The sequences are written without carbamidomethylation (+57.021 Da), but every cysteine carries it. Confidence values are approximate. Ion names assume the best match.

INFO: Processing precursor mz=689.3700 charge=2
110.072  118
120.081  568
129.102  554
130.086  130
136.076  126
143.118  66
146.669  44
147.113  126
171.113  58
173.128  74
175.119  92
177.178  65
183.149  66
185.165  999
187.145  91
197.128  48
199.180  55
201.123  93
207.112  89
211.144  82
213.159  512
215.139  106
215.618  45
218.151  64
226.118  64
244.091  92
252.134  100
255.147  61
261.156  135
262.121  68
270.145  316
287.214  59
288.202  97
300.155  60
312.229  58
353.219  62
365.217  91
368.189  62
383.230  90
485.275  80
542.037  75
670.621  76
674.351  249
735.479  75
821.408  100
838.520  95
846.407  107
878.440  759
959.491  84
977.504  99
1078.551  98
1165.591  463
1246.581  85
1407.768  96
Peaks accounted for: 147.113 y1; 261.156 y2; 674.351 y6; 821.408 y7; 878.440 y8; 977.504 y9; 1078.551 y10; 1165.591 y11; 213.159 b2; 129.102 y1-H2O; 130.086 y1-NH3; 485.275 y4-NH3; 959.491 y9-H2O; 383.230 b4-H2O; 185.165 a2; 173.128 internal TV-CO; 201.123 internal TV; 244.091 internal DQ; 262.121 internal GFG; 120.081 Imm-F
Potential peptides: {"IVSTVGFGDQINK": "99%"}
Modifications: none; Molecular formula: C61H100N16O20; Monoisotopic mass: 1376.7300 Da; Precursor mass error: -3.3 ppm; Bonds covered: 8 of 12; Protein match: Septin-6 (SEPTIN6, Q14141); Position in protein: 99-111

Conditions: Species sampled: Homo sapiens. Fragmented by HCD.